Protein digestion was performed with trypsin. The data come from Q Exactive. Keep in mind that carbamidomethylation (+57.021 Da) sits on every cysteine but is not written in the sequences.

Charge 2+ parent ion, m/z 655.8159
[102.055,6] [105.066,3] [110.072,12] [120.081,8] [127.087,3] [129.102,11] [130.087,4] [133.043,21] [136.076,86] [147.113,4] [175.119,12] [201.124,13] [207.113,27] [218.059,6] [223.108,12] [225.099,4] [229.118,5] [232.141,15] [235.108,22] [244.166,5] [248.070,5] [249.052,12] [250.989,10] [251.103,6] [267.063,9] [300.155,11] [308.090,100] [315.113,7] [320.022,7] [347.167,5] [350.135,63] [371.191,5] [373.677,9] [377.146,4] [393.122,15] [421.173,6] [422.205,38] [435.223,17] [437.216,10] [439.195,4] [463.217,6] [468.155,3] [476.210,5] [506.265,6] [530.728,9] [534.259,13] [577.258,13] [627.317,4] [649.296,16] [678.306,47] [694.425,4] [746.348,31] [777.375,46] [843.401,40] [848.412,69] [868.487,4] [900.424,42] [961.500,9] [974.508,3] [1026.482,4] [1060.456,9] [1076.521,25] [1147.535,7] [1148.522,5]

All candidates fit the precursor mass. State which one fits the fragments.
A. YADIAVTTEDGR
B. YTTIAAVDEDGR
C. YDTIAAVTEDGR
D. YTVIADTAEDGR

Answer: A
Per candidate, the matched b and y ions number 14 for A, 4 for B, 5 for C and 4 for D.

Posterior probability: 99%
Fragment assignments: 175.119 = y1; 232.141 = y2; 347.167 = y3; 476.210 = y4; 577.258 = y5; 678.306 = y6; 777.375 = y7; 848.412 = y8; 961.500 = y9; 1076.521 = y10; 235.108 = b2; 350.135 = b3; 463.217 = b4; 534.259 = b5; 207.113 = a2; 435.223 = a4; 506.265 = a5; 201.124 = internal-VT; 229.118 = internal-DI; 300.155 = internal-ADI; 371.191 = internal-ADIA; 102.055 = imm(E); 136.076 = imm(Y)
Probable co-eluting peptide: YSCGPPPDFDR (2+, m/z 655.78): 251.103 = b2; 437.216 = y3; 468.155 = b4; 649.296 = y5; 746.348 = y6; 843.401 = y7; 900.424 = y8; 1060.456 = y9